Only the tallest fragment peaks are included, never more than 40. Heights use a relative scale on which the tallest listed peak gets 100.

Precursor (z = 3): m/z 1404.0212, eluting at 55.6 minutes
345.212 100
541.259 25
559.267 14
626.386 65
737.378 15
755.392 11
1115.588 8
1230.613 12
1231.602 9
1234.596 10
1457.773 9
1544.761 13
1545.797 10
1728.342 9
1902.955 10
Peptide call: SAIESAPVPPSEQVKEETEVAETEQSNIDESATTPAIPTK
Confidence: 0.60
Precursor neutral mass: 4209.042 Da
Peaks accounted for: 345.212 y3; 541.259 b6-H2O; 559.267 b6; 626.386 y6; 737.378 b8-H2O; 755.392 b8; 1115.588 y11; 1230.613 y12; 1457.773 y14; 1544.761 y15; 1728.342 y32²⁺; 1902.955 y18

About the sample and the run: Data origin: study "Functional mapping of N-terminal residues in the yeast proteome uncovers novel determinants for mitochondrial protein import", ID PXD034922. Taxonomy: Saccharomyces cerevisiae. Recorded for this sample: strain: BY4741; material: cells; genotype: ARD1-protein A tagged; treatment: bait Ard1p (NatA); extract: IgG affinity purification of translating ribosomes (sel-TRAP). Proteins were cut into peptides with trypsin. Which instrument and fragmentation? Q Exactive and HCD.